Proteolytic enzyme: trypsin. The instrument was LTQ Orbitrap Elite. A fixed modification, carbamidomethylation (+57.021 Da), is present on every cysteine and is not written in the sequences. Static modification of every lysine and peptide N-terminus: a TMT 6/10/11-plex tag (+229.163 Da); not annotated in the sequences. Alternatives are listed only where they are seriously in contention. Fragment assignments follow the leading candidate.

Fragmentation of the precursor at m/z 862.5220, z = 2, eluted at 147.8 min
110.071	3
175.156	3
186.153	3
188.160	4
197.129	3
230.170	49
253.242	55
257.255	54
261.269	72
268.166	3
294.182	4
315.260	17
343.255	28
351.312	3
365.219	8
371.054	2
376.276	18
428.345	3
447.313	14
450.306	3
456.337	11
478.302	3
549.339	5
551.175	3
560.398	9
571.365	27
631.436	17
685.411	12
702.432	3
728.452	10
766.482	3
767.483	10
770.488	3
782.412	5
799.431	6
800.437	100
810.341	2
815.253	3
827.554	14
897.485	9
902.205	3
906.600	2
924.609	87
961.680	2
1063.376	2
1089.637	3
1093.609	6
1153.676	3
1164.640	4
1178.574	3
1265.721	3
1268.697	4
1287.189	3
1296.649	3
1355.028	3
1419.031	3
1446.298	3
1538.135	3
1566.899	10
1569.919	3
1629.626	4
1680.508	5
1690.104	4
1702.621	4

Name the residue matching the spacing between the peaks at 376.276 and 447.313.
Measured gap 71.037 versus residue mass 71.037: a match to alanine (A).

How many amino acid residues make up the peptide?
12 residues long.

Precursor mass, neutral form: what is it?
It is 1723.029 Da, since (m/z − 1.00728) × 2 gives that value.

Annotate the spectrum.
y1 (376.276) | y2 (447.313) | y3 (560.398) | y4 (631.436) | y6 (827.554) | y7 (924.609) | y9 (1153.676) | y10 (1268.697) | b1 (343.255) | b2 (456.337) | b3 (571.365) | b4 (685.411) | b5 (800.437) | b6 (897.485) | b8 (1093.609) | b9 (1164.640) | a1 (315.260) | a2 (428.345) | int. PV (197.129) | int. PVA (268.166) | int. PPV (294.182) | int. PPVA (365.219) | int. PPVAL (478.302) | int. PPVALA (549.339) | intact tag (230.170)

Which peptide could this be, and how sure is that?
LLDNDPPVALAK 0.99

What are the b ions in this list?
b1, b2, b3, b4, b5, b6, b8 and b9.